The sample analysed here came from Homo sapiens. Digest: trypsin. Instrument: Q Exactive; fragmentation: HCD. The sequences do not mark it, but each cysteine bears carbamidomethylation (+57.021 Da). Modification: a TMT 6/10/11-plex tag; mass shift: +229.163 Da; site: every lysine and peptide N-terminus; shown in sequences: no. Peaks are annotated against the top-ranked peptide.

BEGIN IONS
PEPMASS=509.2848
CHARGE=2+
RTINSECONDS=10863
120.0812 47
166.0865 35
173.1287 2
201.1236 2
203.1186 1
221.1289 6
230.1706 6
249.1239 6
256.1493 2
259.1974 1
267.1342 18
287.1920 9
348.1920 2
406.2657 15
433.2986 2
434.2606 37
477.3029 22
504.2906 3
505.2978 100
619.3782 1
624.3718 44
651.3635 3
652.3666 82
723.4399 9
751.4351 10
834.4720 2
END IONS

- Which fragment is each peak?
  166.09 [y1]; 267.13 [y2]; 287.19 [b1]; 434.26 [b2]; 505.30 [b3]; 652.37 [b4]; 751.44 [b5]; 249.12 [y2-H2O]; 348.19 [y3-H2O]; 834.47 [b6-H2O]; 259.20 [a1]; 406.27 [a2]; 477.30 [a3]; 624.37 [a4]; 723.44 [a5]; 173.13 [VT-CO internal]; 201.12 [VT internal]; 120.08 [imm(F)]; 230.17 [tag ion]

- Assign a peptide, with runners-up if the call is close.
  GFAFVTF
Confidence: firm, 99%
Competing matches: nothing close

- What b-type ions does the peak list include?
  b1, b2, b3, b4 and b5.

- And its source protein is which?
  Heterogeneous nuclear ribonucleoprotein A1 (HNRNPA1, P09651), residues 147 to 153 (other genes whose proteins hold it: 7).

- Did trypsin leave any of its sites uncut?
  None were missed.

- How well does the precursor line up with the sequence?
  m/z calculated: 509.2840. Resulting error: +1.6 ppm.